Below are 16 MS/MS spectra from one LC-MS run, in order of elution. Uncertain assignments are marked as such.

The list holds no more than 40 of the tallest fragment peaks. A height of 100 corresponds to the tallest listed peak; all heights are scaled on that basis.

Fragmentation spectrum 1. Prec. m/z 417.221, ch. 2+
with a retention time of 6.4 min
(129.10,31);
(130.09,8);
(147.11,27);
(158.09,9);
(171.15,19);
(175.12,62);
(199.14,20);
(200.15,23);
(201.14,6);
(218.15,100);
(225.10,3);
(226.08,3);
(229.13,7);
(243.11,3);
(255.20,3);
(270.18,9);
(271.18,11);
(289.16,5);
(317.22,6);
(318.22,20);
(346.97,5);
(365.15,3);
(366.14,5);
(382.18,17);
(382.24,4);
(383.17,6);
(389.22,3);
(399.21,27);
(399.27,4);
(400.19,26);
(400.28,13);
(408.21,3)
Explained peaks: no ion series assigned
Candidate sequences: no peptide assigned
Precursor neutral mass: 832.427 Da

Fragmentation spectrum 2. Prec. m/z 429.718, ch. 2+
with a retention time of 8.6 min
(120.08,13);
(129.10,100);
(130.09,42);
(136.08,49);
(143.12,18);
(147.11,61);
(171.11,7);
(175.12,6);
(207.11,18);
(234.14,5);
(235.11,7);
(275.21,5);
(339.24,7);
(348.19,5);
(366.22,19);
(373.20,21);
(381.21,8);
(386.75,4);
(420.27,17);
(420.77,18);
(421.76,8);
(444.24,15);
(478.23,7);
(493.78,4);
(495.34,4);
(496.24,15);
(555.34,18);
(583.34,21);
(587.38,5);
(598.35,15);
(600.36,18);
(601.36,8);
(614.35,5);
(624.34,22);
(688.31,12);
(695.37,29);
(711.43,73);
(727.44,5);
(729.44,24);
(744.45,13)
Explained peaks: immonium F = 120.08 | y1-H2O+ = 129.10 | y1-NH3+ = 130.09 | immonium Y = 136.08 | y1+ = 147.11 | a2+ = 207.11 | y2+ = 234.14 | b2+ = 235.11 | y6++ = 348.19 | y3+ = 381.21 | b4+ = 478.23 | y4+ = 496.24 | y5+ = 624.34 | y6+ = 695.37
Candidate sequences:
1) YAKDFSK - probable, 90%
Cleavages seen: 6 of 6; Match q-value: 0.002; Protein match: YD repeat protein (Amuc_2152, B2UPT2); Position in protein: 1803-1809; Species: Akkermansia muciniphila; Precursor neutral mass: 857.421 Da; Residues the ladder does not order: none

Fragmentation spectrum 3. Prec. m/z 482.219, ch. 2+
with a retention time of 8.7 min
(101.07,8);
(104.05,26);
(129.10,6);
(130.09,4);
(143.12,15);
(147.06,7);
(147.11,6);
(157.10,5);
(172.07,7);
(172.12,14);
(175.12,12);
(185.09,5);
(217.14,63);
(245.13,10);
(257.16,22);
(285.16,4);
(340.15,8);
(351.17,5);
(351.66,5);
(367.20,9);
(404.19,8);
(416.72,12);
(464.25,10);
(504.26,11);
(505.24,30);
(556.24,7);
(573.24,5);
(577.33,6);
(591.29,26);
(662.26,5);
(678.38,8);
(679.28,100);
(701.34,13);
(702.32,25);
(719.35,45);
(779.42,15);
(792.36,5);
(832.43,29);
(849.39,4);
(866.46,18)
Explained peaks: immonium M = 104.05 | y1-H2O+ = 129.10 | y1-NH3+ = 130.09 | y1+ = 147.11 | b2+ = 172.07 | y6+ = 792.36 | y7+ = 849.39
Candidate sequences:
1) NGNEDRMK - uncertain, 60%
Precursor neutral mass: 962.423 Da
Likely also present: MLQSHGYK (2+), giving b2+ = 245.13 | y3+ = 367.20 | y4+ = 504.26 | y5+ = 591.29 | y6+ = 719.35 | y7+ = 832.43

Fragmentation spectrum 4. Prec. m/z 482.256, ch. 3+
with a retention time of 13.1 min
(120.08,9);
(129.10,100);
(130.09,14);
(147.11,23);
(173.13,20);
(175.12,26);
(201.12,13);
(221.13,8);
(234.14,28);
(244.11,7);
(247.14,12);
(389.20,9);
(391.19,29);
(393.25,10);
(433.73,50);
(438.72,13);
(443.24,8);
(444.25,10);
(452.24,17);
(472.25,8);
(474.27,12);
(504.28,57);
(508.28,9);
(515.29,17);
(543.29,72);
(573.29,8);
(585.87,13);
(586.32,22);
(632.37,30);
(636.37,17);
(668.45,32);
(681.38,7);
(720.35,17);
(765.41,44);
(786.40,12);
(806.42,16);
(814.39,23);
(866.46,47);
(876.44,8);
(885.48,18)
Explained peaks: no ion series assigned
Candidate sequences: not identified
Precursor neutral mass: 1443.746 Da

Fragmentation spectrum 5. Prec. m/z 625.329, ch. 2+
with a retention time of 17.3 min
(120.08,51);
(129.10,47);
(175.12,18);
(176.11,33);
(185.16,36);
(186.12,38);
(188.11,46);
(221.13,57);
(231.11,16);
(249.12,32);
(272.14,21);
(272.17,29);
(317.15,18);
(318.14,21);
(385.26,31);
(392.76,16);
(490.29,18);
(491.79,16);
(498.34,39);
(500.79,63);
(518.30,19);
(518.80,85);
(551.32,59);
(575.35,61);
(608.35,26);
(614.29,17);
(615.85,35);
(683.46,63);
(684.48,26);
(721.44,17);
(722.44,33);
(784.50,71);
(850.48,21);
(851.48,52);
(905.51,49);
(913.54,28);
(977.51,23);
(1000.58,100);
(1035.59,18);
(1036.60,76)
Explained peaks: no ion series assigned
Candidate sequences: no confident match
Precursor neutral mass: 1248.643 Da

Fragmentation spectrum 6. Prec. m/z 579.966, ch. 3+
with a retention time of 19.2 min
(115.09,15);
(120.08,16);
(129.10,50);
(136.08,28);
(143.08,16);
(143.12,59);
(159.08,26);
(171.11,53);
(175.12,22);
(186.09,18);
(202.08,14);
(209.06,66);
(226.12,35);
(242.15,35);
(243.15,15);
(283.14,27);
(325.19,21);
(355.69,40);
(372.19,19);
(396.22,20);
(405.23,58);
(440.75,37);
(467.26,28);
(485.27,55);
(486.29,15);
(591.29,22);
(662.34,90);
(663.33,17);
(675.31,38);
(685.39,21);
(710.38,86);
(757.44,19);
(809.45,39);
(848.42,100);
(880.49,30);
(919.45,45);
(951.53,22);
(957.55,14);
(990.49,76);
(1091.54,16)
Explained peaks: immonium F = 120.08 | y1-H2O+ = 129.10 | immonium K(ac) = 143.12 | b2+ = 186.09 | y9+ = 1091.54
Candidate sequences:
1) ANVFSKPDFQK(ac)EASK - outside chance, 30%
2) ANVFSKPDFQKEASK(ac) - outside chance, 10%
Too few site-determining ions to place the modification firmly.
Precursor neutral mass: 1736.876 Da
Likely also present: AVAAGEPDGFVK (2+), giving b2+ = 171.11 | b3+ = 242.15 | y8+ = 848.42 | y9+ = 919.45 | y10+ = 990.49

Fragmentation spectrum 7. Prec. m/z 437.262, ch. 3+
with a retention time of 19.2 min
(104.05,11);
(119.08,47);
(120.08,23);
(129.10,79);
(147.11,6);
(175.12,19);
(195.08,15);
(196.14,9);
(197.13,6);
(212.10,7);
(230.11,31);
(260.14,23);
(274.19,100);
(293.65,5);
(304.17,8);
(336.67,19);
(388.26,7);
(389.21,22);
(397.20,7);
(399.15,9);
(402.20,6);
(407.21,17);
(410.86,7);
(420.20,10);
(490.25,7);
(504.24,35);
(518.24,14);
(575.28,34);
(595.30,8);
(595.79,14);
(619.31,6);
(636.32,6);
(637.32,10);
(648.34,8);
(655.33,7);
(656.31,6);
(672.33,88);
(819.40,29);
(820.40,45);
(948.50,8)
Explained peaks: no ion series assigned
Candidate sequences: unidentified
Precursor neutral mass: 1308.764 Da
Some peaks fit a peptide that may have been co-isolated: TQMKFPADDVR (3+), giving y1+ = 175.12 | b2+ = 230.11 | y2+ = 274.19 | y3+ = 389.21 | y4+ = 504.24 | y5+ = 575.28 | b5+ = 636.32 | y6+ = 672.33 | y7+ = 819.40

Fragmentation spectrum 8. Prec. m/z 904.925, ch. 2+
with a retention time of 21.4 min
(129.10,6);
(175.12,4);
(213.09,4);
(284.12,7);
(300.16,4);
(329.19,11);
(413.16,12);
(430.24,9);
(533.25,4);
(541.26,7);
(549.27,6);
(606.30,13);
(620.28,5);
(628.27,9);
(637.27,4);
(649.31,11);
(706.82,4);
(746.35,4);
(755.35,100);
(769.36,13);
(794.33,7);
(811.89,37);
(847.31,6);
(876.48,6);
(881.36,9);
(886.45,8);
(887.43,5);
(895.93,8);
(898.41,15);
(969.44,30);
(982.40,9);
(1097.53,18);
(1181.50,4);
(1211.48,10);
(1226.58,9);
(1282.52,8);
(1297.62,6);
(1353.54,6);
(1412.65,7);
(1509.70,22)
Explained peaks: no ion series assigned
Candidate sequences: not identified
Precursor neutral mass: 1807.835 Da

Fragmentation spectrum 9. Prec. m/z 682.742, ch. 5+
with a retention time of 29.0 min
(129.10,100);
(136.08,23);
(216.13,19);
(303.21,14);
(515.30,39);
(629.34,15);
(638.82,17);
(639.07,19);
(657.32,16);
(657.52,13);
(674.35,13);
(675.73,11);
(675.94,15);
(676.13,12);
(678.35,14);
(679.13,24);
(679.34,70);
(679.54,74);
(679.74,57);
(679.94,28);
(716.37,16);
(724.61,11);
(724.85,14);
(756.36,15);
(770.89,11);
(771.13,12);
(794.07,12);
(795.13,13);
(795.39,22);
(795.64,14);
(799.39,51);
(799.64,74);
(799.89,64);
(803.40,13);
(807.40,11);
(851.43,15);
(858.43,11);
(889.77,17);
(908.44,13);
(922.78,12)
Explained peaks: no ion series assigned
Candidate sequences: unassigned
Precursor neutral mass: 3408.674 Da

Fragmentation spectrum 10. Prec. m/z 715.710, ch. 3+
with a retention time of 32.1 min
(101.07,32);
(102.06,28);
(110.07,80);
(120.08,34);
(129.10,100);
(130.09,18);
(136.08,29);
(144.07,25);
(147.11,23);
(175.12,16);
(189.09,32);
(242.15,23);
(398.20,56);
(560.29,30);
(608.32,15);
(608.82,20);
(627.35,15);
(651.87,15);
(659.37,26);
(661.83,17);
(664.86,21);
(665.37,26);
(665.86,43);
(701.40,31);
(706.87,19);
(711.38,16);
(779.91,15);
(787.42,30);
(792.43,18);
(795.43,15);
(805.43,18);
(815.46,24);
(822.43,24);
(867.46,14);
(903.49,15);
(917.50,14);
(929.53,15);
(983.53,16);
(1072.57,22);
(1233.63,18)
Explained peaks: no ion series assigned
Candidate sequences: not identified
Precursor neutral mass: 2144.108 Da

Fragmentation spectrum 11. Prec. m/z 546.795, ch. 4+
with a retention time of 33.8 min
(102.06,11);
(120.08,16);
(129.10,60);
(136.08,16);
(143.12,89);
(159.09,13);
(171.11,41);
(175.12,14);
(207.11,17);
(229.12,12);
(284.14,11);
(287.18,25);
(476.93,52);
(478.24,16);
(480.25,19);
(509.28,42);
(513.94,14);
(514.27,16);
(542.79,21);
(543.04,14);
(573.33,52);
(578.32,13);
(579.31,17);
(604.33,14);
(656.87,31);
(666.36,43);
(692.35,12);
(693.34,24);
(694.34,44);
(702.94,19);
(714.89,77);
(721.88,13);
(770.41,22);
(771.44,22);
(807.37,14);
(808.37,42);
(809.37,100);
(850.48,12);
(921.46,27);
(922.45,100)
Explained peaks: no ion series assigned
Candidate sequences: unknown
Precursor neutral mass: 2183.151 Da

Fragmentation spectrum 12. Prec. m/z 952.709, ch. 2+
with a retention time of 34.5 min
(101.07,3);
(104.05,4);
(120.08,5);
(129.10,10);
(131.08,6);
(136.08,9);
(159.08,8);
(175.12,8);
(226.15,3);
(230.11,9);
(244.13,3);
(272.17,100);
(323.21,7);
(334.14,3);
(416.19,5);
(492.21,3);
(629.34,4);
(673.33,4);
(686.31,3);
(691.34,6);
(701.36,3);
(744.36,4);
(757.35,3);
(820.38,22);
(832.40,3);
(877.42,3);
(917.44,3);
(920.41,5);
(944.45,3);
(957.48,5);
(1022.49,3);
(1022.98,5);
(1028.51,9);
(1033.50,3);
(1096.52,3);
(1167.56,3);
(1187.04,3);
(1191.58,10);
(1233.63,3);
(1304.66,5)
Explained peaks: no ion series assigned
Candidate sequences: unknown
Precursor neutral mass: 1903.403 Da
Some peaks fit a peptide that may have been co-isolated: SAAFDKAEPPKAYGSMTYAGMQSLIYANVDKNDPR (4+), giving b2+ = 159.08 | y1+ = 175.12 | b3+ = 230.11 | y2+ = 272.17 | b5+ = 492.21 | y5+ = 629.34 | b7+ = 691.34 | y6+ = 744.36 | b8+ = 820.38 | b9+ = 917.44 | y8+ = 957.48 | y9+ = 1028.51 | y10+ = 1191.58 | y11+ = 1304.66

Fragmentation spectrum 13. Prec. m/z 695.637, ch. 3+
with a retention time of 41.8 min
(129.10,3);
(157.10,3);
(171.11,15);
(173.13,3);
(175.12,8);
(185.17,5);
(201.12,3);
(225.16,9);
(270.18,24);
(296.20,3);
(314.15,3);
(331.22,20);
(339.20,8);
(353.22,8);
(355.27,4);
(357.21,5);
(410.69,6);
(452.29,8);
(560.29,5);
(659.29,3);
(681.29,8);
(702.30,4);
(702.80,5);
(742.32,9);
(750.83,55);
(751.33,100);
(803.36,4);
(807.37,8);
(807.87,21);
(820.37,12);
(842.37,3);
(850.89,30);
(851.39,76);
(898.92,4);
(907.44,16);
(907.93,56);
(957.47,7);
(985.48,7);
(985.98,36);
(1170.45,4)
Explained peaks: no ion series assigned
Candidate sequences: not identified
Precursor neutral mass: 2083.889 Da

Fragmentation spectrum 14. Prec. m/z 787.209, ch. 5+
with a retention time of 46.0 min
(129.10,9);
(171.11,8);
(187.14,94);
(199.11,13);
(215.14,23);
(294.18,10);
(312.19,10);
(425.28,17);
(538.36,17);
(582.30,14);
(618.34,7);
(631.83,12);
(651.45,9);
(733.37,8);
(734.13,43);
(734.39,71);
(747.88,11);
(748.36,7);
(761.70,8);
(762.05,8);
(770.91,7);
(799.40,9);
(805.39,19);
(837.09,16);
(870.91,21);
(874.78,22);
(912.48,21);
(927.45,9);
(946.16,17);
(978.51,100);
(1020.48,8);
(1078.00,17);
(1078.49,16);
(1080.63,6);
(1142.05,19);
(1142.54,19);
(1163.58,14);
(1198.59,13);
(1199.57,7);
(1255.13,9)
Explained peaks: no ion series assigned
Candidate sequences: no peptide assigned
Precursor neutral mass: 3931.009 Da

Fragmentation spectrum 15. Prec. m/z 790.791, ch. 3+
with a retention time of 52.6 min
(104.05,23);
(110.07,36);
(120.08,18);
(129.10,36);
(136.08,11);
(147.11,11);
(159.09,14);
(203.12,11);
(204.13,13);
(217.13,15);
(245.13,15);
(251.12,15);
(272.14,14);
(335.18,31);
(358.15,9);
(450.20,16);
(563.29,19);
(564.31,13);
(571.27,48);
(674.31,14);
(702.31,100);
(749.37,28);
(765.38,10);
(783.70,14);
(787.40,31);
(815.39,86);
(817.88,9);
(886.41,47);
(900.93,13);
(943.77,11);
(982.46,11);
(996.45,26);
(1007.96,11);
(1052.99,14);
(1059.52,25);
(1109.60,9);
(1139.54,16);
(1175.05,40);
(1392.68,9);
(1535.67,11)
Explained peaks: no ion series assigned
Candidate sequences: no peptide assigned
Precursor neutral mass: 2369.351 Da
Some peaks fit a peptide that may have been co-isolated: RDPMAMLPFIGYHVGDYWQHWLDMGK (4+), giving y1+ = 147.11 | y2+ = 204.13 | b2+ = 272.14 | y3+ = 335.18 | y4+ = 450.20 | y5+ = 563.29 | b5+ = 571.27 | b6+ = 702.31 | y6+ = 749.37 | b7+ = 815.39 | b9+ = 1059.52 | b12+ = 1392.68 | y12+ = 1535.67

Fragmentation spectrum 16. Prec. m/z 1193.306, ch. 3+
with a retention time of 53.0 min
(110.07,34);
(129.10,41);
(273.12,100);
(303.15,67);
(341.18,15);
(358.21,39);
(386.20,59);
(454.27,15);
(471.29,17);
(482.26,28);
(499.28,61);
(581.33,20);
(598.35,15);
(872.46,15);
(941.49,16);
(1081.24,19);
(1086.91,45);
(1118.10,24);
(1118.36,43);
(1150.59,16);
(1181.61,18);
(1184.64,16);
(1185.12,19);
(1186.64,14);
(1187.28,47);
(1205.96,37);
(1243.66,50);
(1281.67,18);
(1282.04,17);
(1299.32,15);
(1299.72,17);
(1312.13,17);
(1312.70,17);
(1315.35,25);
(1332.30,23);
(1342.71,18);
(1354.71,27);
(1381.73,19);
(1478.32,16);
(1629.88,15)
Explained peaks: no ion series assigned
Candidate sequences: unidentified
Precursor neutral mass: 3576.896 Da

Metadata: Sampled organism(s): Akkermansia muciniphila ATCC BAA-835. Sample conditions: strain: MucT (ATCC BAA-835); material: cells; medium: basal medium; treatment: vehicle control; time: 21 h. The digestion used trypsin. Acquisition details: instrument Orbitrap Exploris 480, fragmentation HCD.